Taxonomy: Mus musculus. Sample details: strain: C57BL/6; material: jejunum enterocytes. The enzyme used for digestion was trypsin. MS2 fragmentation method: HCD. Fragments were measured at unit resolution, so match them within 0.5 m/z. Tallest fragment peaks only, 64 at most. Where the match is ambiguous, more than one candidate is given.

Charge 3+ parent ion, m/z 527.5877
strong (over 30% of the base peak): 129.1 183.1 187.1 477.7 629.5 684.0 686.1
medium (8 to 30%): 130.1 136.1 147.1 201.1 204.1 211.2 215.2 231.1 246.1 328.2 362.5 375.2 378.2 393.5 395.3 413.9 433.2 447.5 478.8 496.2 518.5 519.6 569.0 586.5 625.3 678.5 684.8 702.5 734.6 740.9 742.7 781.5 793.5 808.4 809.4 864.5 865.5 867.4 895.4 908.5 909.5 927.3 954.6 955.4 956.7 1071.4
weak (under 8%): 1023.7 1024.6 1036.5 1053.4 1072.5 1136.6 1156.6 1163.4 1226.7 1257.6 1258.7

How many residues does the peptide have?
14 residues long.

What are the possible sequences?
  TLTELKDDM[+15.9949]NAEGK (prob. 98%)

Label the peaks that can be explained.
129.1  y1-H2O
147.1  y1
187.1  a2
204.1  y2
215.2  b2
569.0  y10++
684.0  y12++
895.4  y8
1023.7  y9
1024.6  y9 isotope
1136.6  y10

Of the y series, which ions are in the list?
y1, y2, y8, y9, y10 and y12.

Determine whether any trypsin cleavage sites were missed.
Missed cleavage count: 1; located after K6.

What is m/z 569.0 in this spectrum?
That's y10++ at m/z 569.0, in other words the last 10 residues (LKDDMNAEGK), charge 2+.

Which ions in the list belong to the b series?
b2.